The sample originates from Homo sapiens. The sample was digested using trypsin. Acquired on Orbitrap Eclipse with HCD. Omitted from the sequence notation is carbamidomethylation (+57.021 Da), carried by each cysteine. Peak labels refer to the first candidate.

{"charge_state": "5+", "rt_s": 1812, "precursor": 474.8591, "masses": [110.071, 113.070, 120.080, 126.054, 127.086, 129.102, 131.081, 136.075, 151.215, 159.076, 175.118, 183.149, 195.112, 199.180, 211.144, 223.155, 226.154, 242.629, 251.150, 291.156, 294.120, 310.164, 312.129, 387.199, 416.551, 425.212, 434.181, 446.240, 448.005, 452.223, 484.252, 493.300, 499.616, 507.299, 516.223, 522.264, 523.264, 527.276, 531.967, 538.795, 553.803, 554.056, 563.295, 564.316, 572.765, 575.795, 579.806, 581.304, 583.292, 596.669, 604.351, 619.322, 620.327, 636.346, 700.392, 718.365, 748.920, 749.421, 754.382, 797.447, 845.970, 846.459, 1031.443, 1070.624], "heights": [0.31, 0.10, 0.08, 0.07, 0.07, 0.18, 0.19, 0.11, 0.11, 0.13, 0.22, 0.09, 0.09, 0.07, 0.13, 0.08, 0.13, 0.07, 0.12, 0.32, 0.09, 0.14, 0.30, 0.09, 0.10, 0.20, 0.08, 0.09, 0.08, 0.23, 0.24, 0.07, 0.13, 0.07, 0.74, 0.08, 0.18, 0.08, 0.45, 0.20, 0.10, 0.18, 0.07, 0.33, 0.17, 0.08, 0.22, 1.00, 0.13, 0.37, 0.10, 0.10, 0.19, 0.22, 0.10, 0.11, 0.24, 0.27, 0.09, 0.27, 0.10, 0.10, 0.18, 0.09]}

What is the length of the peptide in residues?
The peptide is 22 residues long.

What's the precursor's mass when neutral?
2369.259 Da, where the mass equals 5 times (m/z − 1.00728).

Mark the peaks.
175.118 y1+ +R, 387.199 y3+ +PD, 484.252 y4+ +P, 242.629 y4++, 581.304 y5+ +P, 291.156 y5++, 718.365 y6+ +H, 523.264 y9++ +AQQ, 579.806 y10++ +L, 636.346 y11++ +L, 700.392 y12++ +K, 748.920 y13++ +P, 499.616 y13+++, 797.447 y14++ +P, 531.967 y14+++, 845.970 y15++ +P, 564.316 y15+++, 596.669 y16+++ +P, 159.076 b2+ +GT, 563.295 y5-H2O+, 131.081 a2+, 183.149 internal-LP-CO, 195.112 internal-PP, 211.144 internal-LP, 223.155 internal-HL-CO, 226.154 internal-PK, 251.150 internal-HL, 294.120 internal-SSH-H2O, 312.129 internal-SSH, 425.212 internal-SSHL, 110.071 immonium H, 749.421 y13++ 13C

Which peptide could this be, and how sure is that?
1. GTSSHLPPPPKLLAQQHPPPDR: very strong

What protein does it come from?
Protein PRRC2C (PRRC2C, Q9Y520), residues 401 to 422.

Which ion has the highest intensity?
Identity of m/z 581.304: y5+ - the last 5 residues (PPPDR), charge 1+.

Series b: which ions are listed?
b2.

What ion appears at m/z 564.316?
The m/z 564.316 peak is y15+++, meaning the last 15 residues (PPPKLLAQQHPPPDR), charge 3+.